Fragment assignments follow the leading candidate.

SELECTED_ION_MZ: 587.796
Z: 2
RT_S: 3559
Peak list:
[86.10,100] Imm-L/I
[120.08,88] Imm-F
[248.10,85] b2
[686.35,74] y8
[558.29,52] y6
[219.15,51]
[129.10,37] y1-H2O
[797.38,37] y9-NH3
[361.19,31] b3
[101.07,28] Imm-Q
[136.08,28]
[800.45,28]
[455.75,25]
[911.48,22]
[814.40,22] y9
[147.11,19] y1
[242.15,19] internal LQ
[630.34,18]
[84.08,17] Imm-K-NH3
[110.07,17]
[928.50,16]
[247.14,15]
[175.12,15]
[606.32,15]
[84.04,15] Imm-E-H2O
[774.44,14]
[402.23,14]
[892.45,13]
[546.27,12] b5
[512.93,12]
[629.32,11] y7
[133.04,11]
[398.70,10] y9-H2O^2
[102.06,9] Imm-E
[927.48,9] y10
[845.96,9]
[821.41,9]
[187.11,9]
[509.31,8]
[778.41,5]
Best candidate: [+43.0058]-GFLQGAPAGGEK (prob. 99%)
Modified residues: carbamylation on the N-terminus
Molecular formula: C51H79N15O17
Calculated mass: 1173.5778 Da
Matched intensity: 66%
From protein: Zinc finger transcription factor Trps1 (TRPS1, Q9UHF7)
Taxon: Homo sapiens
Observed mass: 1173.577 Da
Probable co-eluting peptide: FVQGLDIGPTK [z=2] - 247.14: b2 | 402.23: y4 | 630.34: y6 | 800.45: y8 | 928.50: y9

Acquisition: In terms of species, the sample is from Homo sapiens. Sample conditions: strain: U2OS; treatment: hydroxyurea; time: 2 h; extract: His10-SUMO-2 conjugate purification (denaturing). Digested with trypsin. The experiment used HCD for fragmentation.